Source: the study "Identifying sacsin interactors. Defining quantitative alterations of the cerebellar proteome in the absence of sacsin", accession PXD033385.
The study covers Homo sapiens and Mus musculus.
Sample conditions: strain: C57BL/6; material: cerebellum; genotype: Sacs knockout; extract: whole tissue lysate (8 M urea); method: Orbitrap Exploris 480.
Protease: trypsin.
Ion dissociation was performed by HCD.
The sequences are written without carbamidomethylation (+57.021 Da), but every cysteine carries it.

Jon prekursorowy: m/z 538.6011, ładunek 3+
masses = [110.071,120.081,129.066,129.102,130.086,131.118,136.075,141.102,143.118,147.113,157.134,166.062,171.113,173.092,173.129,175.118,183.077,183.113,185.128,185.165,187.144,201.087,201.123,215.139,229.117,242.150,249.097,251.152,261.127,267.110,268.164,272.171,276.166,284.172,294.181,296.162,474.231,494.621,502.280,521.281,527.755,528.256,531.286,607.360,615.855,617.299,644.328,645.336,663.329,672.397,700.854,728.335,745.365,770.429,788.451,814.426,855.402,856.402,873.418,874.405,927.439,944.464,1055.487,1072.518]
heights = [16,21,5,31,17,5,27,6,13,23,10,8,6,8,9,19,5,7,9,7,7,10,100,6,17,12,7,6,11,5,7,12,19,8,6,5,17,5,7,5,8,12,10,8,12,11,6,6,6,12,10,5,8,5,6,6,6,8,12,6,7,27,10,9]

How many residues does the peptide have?
14 residues in total.

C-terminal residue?
Lysine, written K.

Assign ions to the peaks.
  147.113 y1 +K
  284.172 y2 +H
  502.280 y4 +FA
  617.299 y5 +D
  745.365 y6 +Q
  873.418 y7 +Q
  944.464 y8 +A
  1072.518 y9 +Q
  229.117 b2 +DL
  129.102 y1-H2O
  130.086 y1-NH3
  728.335 y6-NH3
  855.402 y7-H2O
  856.402 y7-NH3
  927.439 y8-NH3
  1055.487 y9-NH3
  527.755 y9-H2O++
  528.256 y9-NH3++
  201.123 a2
  157.134 int. AL-CO
  173.092 int. EA-CO
  183.077 int. EA-H2O
  185.128 int. AL
  201.087 int. EA
  242.150 int. LQ
  110.071 imm H
  120.081 imm F

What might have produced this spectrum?
1. DLEALQAQQDFAHK | near certain

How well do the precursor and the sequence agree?
The error is -1.9 ppm relative to the theoretical m/z of 538.6021.